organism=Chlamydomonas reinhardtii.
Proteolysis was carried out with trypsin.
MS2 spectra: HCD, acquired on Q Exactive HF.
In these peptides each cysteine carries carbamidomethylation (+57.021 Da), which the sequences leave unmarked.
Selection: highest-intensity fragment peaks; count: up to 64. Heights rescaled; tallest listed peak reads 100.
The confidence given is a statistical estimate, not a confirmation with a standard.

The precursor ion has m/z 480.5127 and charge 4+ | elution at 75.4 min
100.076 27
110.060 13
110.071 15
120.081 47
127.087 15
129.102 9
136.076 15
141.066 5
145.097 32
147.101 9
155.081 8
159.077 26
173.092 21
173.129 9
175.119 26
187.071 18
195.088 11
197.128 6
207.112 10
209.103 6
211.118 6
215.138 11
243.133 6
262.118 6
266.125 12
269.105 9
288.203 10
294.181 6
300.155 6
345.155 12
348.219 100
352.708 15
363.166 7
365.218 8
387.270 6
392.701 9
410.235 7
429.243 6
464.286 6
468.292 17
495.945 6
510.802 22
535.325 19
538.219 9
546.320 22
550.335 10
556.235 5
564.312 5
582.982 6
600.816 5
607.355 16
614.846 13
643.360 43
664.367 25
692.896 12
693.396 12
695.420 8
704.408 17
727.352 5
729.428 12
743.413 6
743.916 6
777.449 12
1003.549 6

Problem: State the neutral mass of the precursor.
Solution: In daltons, 1918.022, from (m/z − 1.00728) × 4.

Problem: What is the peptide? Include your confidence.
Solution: ATGGFTVGHAPLDARPPVR 0.99

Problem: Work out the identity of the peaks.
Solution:
- immonium H, 110.071
- immonium F, 120.081
- internal-TG-18, 141.066
- a2, 145.097
- b2-18, 155.081
- internal-TG, 159.077
- b2, 173.092
- y1, 175.119
- internal-DA, 187.071
- internal-GH, 195.088
- internal-PV, 197.128
- internal-HA, 209.103
- internal-GGF, 262.118
- internal-GHA, 266.125
- internal-PPV, 294.181
- internal-LDA, 300.155
- y6^2+, 348.219
- internal-TGGF, 363.166
- y11^3+, 410.235
- y12^3+, 429.243
- y4, 468.292
- y14^3+, 495.945
- y9^2+, 510.802
- y10^2+, 546.320
- y17^3+, 582.982
- y11^2+, 614.846
- y12^2+, 643.360
- y13^2+, 692.896
- y13^2+ M+1, 693.396
- y6, 695.420
- y14^2+, 743.413
- y14^2+ M+1, 743.916